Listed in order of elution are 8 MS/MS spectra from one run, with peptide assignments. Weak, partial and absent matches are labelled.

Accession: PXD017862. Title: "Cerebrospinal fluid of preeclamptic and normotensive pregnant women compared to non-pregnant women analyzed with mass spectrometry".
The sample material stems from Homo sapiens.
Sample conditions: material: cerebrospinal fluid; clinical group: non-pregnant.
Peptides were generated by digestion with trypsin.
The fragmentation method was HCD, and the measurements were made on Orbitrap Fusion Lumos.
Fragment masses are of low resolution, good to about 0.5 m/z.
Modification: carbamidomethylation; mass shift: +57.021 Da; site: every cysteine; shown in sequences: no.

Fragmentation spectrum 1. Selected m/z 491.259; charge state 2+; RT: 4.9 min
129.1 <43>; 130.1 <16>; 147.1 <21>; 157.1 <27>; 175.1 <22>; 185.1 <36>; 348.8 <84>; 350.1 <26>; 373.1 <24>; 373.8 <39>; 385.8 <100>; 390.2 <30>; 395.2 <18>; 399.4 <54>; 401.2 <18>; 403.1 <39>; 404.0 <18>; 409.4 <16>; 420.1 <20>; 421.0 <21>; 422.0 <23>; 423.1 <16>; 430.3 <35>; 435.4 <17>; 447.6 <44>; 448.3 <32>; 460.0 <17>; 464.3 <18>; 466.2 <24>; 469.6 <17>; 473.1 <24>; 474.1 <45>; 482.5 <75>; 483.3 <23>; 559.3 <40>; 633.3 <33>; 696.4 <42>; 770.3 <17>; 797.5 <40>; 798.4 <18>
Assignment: SPTHQ[Deamidated]AALR, high
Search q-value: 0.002
Source protein: Seizure protein 6 homolog (SEZ6, Q53EL9)
Observed mass: 980.503 Da
Peak labels:
mz,ion
348.8,y6++
482.5,precursor-H2O++
399.4,y7++
696.4,y6
797.5,y7
559.3,y5
185.1,b2
430.3,y4
157.1,a2 or y1-H2O
175.1,y1
395.2,a4 or b8-H2O++
798.4,y7 isotope

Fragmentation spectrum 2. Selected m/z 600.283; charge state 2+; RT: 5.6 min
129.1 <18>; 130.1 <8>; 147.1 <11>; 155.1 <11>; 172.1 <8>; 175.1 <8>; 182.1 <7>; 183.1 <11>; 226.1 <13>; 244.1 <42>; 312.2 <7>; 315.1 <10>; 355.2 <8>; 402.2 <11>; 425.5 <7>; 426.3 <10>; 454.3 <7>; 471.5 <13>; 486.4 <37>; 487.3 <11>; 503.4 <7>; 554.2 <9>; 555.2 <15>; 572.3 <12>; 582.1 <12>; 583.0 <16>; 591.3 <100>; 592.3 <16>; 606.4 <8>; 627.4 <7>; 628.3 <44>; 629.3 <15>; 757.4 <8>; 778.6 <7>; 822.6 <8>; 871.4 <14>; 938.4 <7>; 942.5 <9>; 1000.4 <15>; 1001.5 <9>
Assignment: QAENEPQ[Deamidated]SAPK, fairly high
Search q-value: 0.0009
Source protein: Secretogranin-2 (SCG2, P13521)
Observed mass: 1198.551 Da
Peak labels:
mz,ion
591.3,precursor-H2O++
628.3,y6
244.1,y2
129.1,y1-H2O
555.2,b5-NH3
629.3,y6 isotope
1000.4,y9
871.4,y8
226.1,y2-H2O
572.3,b5
147.1,y1
402.2,y4
183.1,b2-NH3
315.1,y3
1001.5,y9 isotope
554.2,b5-H2O
757.4,y7
172.1,a2
312.2,b3-NH3
938.4,b9-H2O
182.1,b2-H2O

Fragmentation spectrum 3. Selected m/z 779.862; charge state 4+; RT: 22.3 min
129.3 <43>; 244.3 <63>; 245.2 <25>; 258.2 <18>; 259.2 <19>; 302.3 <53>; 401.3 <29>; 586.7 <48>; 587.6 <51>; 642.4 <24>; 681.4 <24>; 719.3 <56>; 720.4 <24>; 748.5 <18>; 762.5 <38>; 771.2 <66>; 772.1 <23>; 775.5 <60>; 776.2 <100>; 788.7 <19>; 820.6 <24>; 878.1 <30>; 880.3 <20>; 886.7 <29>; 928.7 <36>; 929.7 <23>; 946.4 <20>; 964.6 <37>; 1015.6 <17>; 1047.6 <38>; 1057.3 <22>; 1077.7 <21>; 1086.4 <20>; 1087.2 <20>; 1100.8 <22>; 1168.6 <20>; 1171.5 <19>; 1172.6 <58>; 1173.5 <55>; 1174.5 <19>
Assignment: EDSKEAEKSGEATDGARPQALPEPMQ[Deamidated]ESK, low; or EDSKEAEKSGEATDGARPQ[Deamidated]ALPEPMQESK, very low
Localization is not certain.
Observed mass: 3115.419 Da
Peak labels for the leading candidate:
mz,ion
775.5,precursor-H2O++++
1172.6,b11-H2O
928.7,y17++
878.1,y16++
886.7,y25+++
642.4,b6-H2O
820.6,y15++
1057.3,y20++
1100.8,y21++
1086.4,b21++
946.4,y8

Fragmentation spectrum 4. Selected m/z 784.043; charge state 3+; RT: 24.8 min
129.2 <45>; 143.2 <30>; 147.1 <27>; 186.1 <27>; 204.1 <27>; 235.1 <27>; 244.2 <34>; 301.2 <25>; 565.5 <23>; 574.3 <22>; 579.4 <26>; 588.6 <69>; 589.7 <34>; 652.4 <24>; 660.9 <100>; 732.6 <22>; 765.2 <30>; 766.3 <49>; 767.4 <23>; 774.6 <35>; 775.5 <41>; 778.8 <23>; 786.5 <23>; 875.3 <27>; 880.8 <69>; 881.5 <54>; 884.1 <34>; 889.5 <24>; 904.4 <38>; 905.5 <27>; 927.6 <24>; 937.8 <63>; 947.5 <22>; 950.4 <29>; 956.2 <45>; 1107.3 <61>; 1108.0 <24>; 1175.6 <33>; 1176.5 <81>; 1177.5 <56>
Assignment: HPLKPDNQPFPQ[Deamidated]SVSESCPGK, medium; or HPLKPDNQ[Deamidated]PFPQSVSESCPGK, very low; or HPLKPDN[Deamidated]QPFPQSVSESCPGK, very low
Localization is not certain.
Source protein: Histidine-rich glycoprotein (HRG, P04196)
Observed mass: 2349.107 Da
Peak labels for the leading candidate:
mz,ion
1176.5,y11
937.8,y17++
1107.3,y20++
1177.5,y11 isotope
129.2,y1-H2O
774.6,y14++
950.4,y9
235.1,b2
186.1,y2-H2O
147.1,y1
204.1,y2
301.2,y3
889.5,y16++

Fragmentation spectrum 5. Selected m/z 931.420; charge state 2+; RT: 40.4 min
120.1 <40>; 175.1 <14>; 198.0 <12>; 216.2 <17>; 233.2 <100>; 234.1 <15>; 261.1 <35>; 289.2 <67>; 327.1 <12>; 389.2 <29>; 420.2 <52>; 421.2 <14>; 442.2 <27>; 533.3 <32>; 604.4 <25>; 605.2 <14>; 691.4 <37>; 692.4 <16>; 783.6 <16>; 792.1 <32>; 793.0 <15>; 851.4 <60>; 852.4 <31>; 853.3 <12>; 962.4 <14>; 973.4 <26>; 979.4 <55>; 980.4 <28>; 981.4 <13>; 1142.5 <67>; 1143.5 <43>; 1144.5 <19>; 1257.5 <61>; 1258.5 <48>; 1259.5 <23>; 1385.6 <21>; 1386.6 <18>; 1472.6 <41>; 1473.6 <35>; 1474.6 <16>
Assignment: FIQSQDYQCSALMGGR picked at isotope +1, medium; or FIQSQ[Deamidated]DYQCSALMGGR, very low
Source protein: Macrophage colony-stimulating factor 1 receptor (CSF1R, P07333)
Observed mass: 1860.825 Da (M+1 peak)
Peak labels for the leading candidate:
mz,ion
233.2,a2
1142.5,y10
289.2,y3
1257.5,y11
851.4,y8
979.4,y9
420.2,y4
1258.5,y11 isotope
1143.5,y10 isotope
1472.6,y13
691.4,y7
1473.6,y13 isotope
261.1,b2
533.3,y5
852.4,y8 isotope
389.2,b3
980.4,y9 isotope
604.4,y6 or b5
1385.6,y12
1386.6,y12 isotope
692.4,y7 isotope
175.1,y1
421.2,y4 isotope
962.4,y9-NH3

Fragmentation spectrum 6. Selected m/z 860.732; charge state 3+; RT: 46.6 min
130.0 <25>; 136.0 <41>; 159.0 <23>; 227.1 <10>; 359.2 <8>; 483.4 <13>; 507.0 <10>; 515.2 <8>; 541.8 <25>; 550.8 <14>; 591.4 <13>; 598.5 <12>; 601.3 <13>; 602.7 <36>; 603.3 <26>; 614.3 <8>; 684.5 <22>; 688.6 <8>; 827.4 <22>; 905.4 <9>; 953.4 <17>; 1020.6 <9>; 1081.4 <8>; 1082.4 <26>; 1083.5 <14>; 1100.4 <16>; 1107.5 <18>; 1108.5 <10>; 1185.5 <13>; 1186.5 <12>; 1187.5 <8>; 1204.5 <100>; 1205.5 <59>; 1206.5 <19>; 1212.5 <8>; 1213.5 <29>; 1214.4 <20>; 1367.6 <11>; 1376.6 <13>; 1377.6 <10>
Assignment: ERADEPQ[Deamidated]WSLYPSDSQVSEEVK, low
Observed mass: 2579.174 Da
Peak labels:
mz,ion
1204.5,y11
1205.5,y11 isotope
136.0,imm(Y)
602.7,y11++
1213.5,b10
1082.4,b9-H2O
130.0,y1-NH3
159.0,imm(W)
827.4,b7
684.5,y12++
1214.4,b10 isotope
1107.5,y10
1100.4,b9
1083.5,b9-H2O isotope
550.8,b9++
601.3,b5
591.4,y5
1376.6,b11
1367.6,y12
1377.6,b11 isotope
1108.5,y10 isotope
1020.6,y9
905.4,y8
688.6,b11++

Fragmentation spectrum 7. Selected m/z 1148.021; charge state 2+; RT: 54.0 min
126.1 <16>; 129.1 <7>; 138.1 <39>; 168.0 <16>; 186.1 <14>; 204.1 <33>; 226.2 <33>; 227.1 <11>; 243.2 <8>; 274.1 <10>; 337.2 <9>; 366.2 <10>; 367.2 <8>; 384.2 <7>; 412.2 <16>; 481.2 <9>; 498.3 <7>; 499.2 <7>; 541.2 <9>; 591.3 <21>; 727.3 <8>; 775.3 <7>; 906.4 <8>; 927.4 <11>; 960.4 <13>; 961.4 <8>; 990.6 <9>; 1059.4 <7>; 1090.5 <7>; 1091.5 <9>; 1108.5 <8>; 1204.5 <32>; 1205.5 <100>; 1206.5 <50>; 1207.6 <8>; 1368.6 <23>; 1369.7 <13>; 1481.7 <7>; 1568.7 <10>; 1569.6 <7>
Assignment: ADEPQWSLYPSDSQ[Deamidated]VSEEVK, fairly high
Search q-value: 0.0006
Source protein: Secretogranin-1 (CHGB, P05060)
Observed mass: 2294.027 Da
Peak labels:
mz,ion
1205.5,y11
1206.5,y11 isotope
1368.6,y12
591.3,y5
1369.7,y12 isotope
927.4,b8
1568.7,y14
990.6,y17++
1091.5,y10-NH3
541.2,b5
906.4,y8
727.3,b6
1108.5,y10
129.1,y1-H2O
1569.6,y14 isotope
1481.7,y13

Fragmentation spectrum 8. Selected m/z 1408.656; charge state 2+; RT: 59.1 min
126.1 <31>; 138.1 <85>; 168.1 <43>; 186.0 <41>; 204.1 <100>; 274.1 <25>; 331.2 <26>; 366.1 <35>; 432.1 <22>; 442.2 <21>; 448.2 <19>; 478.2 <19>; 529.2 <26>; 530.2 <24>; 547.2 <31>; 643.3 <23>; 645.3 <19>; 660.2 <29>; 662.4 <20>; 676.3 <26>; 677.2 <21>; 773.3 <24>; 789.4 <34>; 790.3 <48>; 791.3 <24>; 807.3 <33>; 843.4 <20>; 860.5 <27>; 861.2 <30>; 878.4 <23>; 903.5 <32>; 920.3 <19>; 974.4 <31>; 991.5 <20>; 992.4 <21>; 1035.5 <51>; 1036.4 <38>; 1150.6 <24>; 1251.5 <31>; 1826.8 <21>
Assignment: LSENTDFLAPGVSSFTDSNQQ[Deamidated]ESITK, very low; or LSENTDFLAPGVSSFTDSNQ[Deamidated]QESITK, very low; or LSENTDFLAPGVSSFTDSN[Deamidated]QQESITK, very low
Localization is not certain.
Source protein: SPARC-like protein 1 (SPARCL1, Q14515)
Observed mass: 2815.297 Da
Peak labels for the leading candidate:
mz,ion
1035.5,y9
790.3,b7-NH3
1036.4,y9 isotope
789.4,b7-H2O
807.3,b7
903.5,b8-NH3
1251.5,y11
974.4,b9-NH3
660.2,b6
1150.6,y10
791.3,b7-NH3 isotope
643.3,b6-NH3
991.5,b9
920.3,b8
448.2,y4